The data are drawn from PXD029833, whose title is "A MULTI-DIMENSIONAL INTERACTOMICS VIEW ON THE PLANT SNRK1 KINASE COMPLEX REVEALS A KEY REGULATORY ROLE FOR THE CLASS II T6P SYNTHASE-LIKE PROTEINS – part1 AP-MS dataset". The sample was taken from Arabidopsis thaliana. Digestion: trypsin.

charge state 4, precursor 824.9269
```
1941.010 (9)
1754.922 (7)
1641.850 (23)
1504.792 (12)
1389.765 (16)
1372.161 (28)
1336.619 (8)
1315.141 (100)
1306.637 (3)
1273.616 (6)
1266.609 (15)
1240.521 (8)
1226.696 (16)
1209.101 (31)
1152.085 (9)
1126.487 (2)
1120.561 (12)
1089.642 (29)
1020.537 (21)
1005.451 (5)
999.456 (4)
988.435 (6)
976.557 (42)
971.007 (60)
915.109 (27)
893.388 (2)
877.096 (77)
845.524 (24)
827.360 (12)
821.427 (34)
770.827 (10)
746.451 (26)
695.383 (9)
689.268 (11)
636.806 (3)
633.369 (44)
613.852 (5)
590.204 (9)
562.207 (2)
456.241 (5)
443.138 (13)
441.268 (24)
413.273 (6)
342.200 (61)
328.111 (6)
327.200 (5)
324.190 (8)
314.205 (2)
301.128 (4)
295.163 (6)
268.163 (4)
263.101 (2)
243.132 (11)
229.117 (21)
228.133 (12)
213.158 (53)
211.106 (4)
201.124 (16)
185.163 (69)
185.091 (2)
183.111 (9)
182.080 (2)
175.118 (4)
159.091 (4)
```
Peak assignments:
| m/z | ion |
|---|---|
| 1315.141 | y21^2+ |
| 877.096 | y21^3+ |
| 185.163 | a2 |
| 342.200 | b3 |
| 971.007 | y15^2+ |
| 213.158 | b2 |
| 633.369 | y5 |
| 976.557 | y8 |
| 821.427 | y13^2+ |
| 1209.101 | y19^2+ |
| 1089.642 | y9 |
| 1372.161 | y22^2+ |
| 915.109 | y22^3+ |
| 746.451 | y6 |
| 441.268 | b4 |
| 845.524 | y7 |
| 1641.850 | y13 |
| 1020.537 | y16^2+ |
| 229.117 | int. EV |
| 201.124 | int. EV-CO |
| 1226.696 | y10 |
| 1389.765 | y11 |
| 1266.609 | y20^2+ |
| 443.138 | int. PDDD |
| 1504.792 | y12 |
| 228.133 | int. IN |
| 689.268 | int. PDDDFV |
| 243.132 | int. IE |
| 590.204 | int. PDDDF |
| 1941.010 | y15 |
| 695.383 | y11^2+ |
| 324.190 | b3-H2O |
| 1754.922 | y14 |
| 328.111 | int. PDD |
| 413.273 | a4 |
| 613.852 | y10^2+ |
| 327.200 | int. VIN |
| 456.241 | int. EVIN |
| 211.106 | int. EV-H2O |
| 301.128 | int. YH |
| 175.118 | y1 |
| 159.091 | imm(W) |
| 1306.637 | y21-NH3^2+ |
| 314.205 | a3 |
| 263.101 | int. DF |
Best match: VIEVINPDDDFVWIHDYHLMVLPTFLR - 99%
PTMs: none; Calculated mass: 3295.6740 Da; Share of listed intensity explained: 90%; Cleavages seen: 20 of 26; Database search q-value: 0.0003; Protein: Probable alpha,alpha-trehalose-phosphate synthase [UDP-forming] 7 (TPS7, Q9LMI0); Taxon: Arabidopsis thaliana; Observed mass: 3295.678 Da